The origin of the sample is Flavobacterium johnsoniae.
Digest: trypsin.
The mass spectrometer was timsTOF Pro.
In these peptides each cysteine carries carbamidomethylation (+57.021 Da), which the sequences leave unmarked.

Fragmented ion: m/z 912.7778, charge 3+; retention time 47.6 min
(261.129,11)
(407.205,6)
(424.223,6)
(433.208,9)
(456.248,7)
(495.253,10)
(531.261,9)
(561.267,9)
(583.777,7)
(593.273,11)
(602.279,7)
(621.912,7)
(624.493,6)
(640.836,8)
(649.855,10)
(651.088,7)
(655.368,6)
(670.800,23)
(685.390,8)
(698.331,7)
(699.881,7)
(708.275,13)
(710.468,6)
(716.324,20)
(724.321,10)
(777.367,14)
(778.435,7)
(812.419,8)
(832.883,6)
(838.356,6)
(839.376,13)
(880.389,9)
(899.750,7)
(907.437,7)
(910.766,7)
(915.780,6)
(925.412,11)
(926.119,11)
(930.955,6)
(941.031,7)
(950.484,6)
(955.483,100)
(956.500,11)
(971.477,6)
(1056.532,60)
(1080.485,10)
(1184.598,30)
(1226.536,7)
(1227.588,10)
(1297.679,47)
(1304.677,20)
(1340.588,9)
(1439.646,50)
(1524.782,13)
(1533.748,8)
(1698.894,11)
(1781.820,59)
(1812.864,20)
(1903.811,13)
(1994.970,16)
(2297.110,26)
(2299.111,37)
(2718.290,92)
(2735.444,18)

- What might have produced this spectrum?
  LDFGGAYNSTAENVLQTPYTVANYK
Reliability: 99%

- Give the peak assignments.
  y(8)+ at 955.48 | y(9)+ at 1056.53 | b(17)+ at 1781.82 | b(14)+ at 1439.65 | y(11)+ at 1297.68 | y(10)+ at 1184.60 | y(18)-H2O+ at 1994.97 | b(9)+ at 925.41 | b(7)+ at 724.32 | y(4)+ at 495.25 | b(4)+ at 433.21 | b(6)+ at 561.27 | b(13)+ at 1340.59 | y(11)-NH3++ at 640.84 | internal ENVL at 456.25 | b(12)+ at 1226.54 | y(3)+ at 424.22

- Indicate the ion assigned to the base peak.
  For m/z 955.483, the assignment is y(8)+: the last 8 residues (PYTVANYK), charge 1+.

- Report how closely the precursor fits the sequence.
  That is an error of +1.3 ppm, since the calculated m/z is 912.7766.